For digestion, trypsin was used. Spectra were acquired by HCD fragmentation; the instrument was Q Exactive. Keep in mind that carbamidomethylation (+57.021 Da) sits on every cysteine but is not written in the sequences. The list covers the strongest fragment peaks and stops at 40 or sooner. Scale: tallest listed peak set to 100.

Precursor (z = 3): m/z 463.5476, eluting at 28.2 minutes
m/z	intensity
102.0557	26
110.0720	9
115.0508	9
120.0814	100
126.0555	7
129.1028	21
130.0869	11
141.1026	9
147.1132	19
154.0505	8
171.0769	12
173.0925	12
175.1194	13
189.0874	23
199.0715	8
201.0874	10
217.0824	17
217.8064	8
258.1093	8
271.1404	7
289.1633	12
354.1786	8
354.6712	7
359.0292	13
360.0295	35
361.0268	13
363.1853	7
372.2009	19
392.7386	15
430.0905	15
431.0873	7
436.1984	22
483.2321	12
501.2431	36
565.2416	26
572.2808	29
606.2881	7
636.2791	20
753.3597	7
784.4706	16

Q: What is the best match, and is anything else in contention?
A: FK[GG]ESFAEM[Oxidation]NR
Match probability: 99%

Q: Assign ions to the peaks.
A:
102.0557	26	immonium E
110.0720	9	none
115.0508	9	none
120.0814	100	immonium F
126.0555	7	none
129.1028	21	none
130.0869	11	none
141.1026	9	none
147.1132	19	none
154.0505	8	none
171.0769	12	none
173.0925	12	none
175.1194	13	y1
189.0874	23	none
199.0715	8	none
201.0874	10	none
217.0824	17	none
217.8064	8	none
258.1093	8	none
271.1404	7	none
289.1633	12	y2
354.1786	8	none
354.6712	7	none
359.0292	13	none
360.0295	35	none
361.0268	13	none
363.1853	7	none
372.2009	19	b2-H2O
392.7386	15	none
430.0905	15	none
431.0873	7	none
436.1984	22	y3
483.2321	12	none
501.2431	36	b3-H2O
565.2416	26	y4
572.2808	29	y5-CH4SO
606.2881	7	b4
636.2791	20	y5
753.3597	7	b5
784.4706	16	none

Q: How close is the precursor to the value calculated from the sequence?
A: The deviation from the calculated m/z of 463.5470 is +1.4 ppm.

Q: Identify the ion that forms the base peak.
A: The peak at m/z 120.0814 comes from immonium F, that is, the immonium ion of phenylalanine.

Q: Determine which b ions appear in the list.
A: b4 and b5.

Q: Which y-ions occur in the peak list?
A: y1, y2, y3, y4 and y5.